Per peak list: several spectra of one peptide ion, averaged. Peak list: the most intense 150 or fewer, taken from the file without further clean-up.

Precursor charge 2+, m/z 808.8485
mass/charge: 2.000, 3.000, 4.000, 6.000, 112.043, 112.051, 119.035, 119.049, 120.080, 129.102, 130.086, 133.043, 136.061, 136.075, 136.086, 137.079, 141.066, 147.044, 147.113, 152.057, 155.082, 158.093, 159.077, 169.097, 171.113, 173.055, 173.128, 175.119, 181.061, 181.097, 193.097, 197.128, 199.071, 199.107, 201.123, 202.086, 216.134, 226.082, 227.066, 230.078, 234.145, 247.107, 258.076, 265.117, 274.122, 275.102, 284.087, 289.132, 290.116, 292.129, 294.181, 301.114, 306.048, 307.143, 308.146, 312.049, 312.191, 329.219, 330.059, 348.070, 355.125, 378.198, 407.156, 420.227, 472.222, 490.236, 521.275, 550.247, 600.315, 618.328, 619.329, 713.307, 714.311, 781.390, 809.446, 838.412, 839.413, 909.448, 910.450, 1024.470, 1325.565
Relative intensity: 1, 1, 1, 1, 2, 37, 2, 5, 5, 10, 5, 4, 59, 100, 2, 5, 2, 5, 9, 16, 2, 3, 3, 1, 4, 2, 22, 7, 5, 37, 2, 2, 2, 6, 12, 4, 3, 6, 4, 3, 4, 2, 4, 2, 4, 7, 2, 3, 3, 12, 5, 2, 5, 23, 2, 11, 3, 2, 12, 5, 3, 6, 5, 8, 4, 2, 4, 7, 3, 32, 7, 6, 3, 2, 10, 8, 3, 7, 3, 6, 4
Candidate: YQDGEN[+0.9840]AGYPTLC[+57.0215]K
Confidence: 99%
PTMs: deamidation on N6 and carbamidomethylation on C13
Theoretical neutral mass: 1615.6824 Da
Bond coverage: 11 of 13
From protein: Ubiquinone biosynthesis protein UbiU (ubiU, P45527)
Organism: Escherichia coli
Residues the ladder does not order: Y1-Q2, G4-E5
Identified fragments:
y1-H2O 129.102
y1-NH3 130.086
imm. C(cam) 133.043
imm. Y 136.075
imm. Y 13C 137.079
y1 147.113
b2-H2O 274.122
b2-NH3 275.102
y2-H2O 289.132
y2-NH3 290.116
b2 292.129
internal PTL-H2O 294.181
internal QDG 301.114
y2 307.143
y2 13C 308.146
internal PTL 312.191
b3 407.156
y3 420.227
internal PTLC[+57.0215] 472.222
y4 521.275
y5-H2O 600.315
y5 618.328
y5 13C 619.329
y6 781.390
y7 838.412
y7 13C 839.413
y8 909.448
y8 13C 910.450
y9 1024.470
y12 1325.565

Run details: Species: Escherichia coli. Frag. method: HCD.